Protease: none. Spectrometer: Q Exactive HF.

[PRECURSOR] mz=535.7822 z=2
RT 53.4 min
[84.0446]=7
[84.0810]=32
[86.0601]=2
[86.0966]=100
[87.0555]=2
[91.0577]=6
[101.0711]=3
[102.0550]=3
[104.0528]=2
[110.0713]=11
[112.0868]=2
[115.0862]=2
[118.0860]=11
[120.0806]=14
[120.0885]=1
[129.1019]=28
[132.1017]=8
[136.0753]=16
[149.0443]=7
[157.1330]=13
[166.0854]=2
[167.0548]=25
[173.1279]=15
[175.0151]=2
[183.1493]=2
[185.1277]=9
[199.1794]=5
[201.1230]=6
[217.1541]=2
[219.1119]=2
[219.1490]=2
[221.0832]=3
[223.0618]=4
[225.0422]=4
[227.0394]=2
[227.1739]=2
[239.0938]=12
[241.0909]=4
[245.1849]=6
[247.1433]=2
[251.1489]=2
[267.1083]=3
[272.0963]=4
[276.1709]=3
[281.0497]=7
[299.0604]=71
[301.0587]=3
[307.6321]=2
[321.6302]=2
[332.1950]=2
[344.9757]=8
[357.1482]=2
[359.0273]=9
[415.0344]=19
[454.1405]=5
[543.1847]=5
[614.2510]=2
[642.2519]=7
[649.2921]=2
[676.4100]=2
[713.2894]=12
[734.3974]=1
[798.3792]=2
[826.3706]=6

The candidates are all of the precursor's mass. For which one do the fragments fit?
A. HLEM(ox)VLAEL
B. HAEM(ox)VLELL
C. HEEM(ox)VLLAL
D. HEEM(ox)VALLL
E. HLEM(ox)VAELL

Answer: D

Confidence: 0.99
Fragment ions:
- Imm-E-H2O, 84.0446
- Imm-L/I, 86.0966
- Imm-E, 102.0550
- Imm-M, 104.0528
- Imm-H, 110.0713
- y1, 132.1017
- y2-H2O, 227.1739
- y2, 245.1849
- b2, 267.1083
- b4(2+), 272.0963
- b5(2+), 321.6302
- b6(2+), 357.1482
- b4, 543.1847
- b5, 642.2519
- b6-CH4SO, 649.2921
- b6, 713.2894
- a7, 798.3792
- b7, 826.3706